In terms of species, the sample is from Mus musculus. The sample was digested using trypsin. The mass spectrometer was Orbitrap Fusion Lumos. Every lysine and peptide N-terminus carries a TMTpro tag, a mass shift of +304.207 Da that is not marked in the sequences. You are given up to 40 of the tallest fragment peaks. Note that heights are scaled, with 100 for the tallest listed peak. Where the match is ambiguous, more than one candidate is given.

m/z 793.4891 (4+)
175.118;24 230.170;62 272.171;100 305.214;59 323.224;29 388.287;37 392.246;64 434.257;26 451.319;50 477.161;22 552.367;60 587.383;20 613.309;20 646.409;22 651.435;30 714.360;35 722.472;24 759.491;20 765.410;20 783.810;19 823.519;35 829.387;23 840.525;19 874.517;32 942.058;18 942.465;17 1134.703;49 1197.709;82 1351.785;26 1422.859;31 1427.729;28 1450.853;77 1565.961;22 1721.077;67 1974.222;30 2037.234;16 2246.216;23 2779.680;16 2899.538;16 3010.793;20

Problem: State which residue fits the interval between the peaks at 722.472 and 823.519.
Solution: The gap amounts to 101.047; the matching residue is threonine (T) at residue mass 101.048.

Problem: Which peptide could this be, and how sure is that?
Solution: SPFEKPGVPGKPTITAVTK, high

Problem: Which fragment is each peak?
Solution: y1 at 451.319, y2 at 552.367, y3 at 651.435, y4 at 722.472, y5 at 823.519, y8 at 1134.703, y11 at 1721.077, y14 at 1974.222, y18 at 2779.680, b1 at 392.246, b4 at 765.410, b5 at 1197.709, b7 at 1351.785, b8 at 1450.853, b11 at 2037.234, a8 at 1422.859, internal KPG at 587.383, internal PGVPGK at 840.525, cleaved tag at 305.214

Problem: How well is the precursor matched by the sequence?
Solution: By calculation the m/z is 793.4878, which means an error of +1.6 ppm.